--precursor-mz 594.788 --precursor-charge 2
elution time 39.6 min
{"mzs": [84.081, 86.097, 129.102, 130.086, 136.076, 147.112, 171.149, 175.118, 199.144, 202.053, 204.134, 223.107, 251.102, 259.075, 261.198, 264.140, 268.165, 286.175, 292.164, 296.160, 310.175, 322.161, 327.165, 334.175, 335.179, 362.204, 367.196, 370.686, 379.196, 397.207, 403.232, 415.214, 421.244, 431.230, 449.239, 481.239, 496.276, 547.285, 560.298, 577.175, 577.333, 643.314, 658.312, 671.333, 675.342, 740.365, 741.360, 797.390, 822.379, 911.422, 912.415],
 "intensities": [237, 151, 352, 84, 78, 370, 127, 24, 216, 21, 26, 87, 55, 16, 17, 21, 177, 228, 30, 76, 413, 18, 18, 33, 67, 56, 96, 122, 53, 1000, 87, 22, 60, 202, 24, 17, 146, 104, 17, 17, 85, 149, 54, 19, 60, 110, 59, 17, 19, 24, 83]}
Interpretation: [Gln->pyro-Glu]-QLAAM[Oxidation]QGQGTGK
Est. probability: 0.99
Cleavages seen: 7 of 11 | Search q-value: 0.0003
Peak annotations: 147.112 y1 | 204.134 y2 | 362.204 y4 | 547.285 y6 | 675.342 y7 | 822.379 y8 | 296.160 b3 | 367.196 b4 | 129.102 y1-H2O | 130.086 y1-NH3 | 658.312 y7-NH3 | 268.165 a3 | 84.081 imm K-NH3 | 86.097 imm L/I

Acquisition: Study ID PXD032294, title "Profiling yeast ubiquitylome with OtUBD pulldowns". Sample source (organism): Saccharomyces cerevisiae. Experimental condition: material: whole cell lysate, affinity pulldown eluate; medium: YPD; time: mid-exponential phase. The protease here was trypsin. MS/MS acquired on Q Exactive.